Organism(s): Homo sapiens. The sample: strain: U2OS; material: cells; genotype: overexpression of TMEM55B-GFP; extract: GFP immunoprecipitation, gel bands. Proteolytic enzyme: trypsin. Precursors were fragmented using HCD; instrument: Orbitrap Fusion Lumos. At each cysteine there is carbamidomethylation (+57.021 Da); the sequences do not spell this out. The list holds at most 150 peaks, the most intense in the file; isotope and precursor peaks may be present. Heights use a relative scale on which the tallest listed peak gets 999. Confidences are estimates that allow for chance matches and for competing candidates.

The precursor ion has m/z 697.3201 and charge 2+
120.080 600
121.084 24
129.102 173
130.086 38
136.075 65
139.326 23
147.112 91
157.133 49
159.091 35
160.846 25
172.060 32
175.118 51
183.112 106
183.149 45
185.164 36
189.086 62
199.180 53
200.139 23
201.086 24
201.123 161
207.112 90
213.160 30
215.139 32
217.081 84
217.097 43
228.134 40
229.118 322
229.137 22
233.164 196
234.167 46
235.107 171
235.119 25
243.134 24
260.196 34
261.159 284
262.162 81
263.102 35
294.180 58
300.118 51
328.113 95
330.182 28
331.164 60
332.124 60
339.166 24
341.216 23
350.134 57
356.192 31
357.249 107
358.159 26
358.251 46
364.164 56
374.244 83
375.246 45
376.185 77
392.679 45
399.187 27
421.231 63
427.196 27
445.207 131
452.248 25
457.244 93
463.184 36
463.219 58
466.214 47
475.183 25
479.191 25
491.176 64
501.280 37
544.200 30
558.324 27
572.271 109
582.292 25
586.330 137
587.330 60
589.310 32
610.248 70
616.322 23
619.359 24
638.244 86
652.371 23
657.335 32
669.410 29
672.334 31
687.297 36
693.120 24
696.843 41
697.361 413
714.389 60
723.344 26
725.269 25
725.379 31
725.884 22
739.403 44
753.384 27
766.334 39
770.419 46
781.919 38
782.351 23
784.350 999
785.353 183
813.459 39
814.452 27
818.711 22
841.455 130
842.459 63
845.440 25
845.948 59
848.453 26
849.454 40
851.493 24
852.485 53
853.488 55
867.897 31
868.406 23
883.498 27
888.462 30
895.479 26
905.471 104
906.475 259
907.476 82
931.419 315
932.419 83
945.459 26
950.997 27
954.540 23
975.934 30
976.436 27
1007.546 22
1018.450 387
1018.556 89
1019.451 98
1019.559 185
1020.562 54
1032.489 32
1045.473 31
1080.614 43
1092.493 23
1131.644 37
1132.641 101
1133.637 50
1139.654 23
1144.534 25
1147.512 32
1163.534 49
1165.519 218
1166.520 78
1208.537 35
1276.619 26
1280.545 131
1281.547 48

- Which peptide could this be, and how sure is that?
  LDFSFPDDYFK (almost certain)

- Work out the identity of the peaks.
    784.350 y6
  120.080 Imm-F
  1018.450 y8
  229.118 b2
  931.419 y7
  1165.519 y9
  785.353 y6 M+1
  129.102 y1-H2O
  235.107 int(FS)
  201.123 a2
  1280.545 y10
  445.207 b4-H2O
  572.271 y4
  1019.451 y8 M+1
  328.113 int(PDD)
  457.244 y3
  147.112 y1
  207.112 int(FS-CO)
  638.244 int(PDDYF)
  932.419 y7 M+1
  1166.520 y9 M+1
  376.185 b3
  136.075 Imm-Y
  491.176 int(PDDY)
  332.124 int(DFS-H2O)
  463.219 b4
  294.180 y2
  350.134 int(DFS)
  1281.547 y10 M+1
  466.214 y7^2+
  392.679 y6^2+
  217.097 int(FS-H2O)
  766.334 y6-H2O
  130.086 y1-NH3
  687.297 y5
  263.102 int(DF)
  1147.512 y9-H2O
  475.183 int(FPDD)
  121.084 Imm-F M+1

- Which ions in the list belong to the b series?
  b2, b3 and b4.

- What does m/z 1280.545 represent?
  Peak at m/z 1280.545, assigned y10: the last 10 residues (DFSFPDDYFK), charge 1+.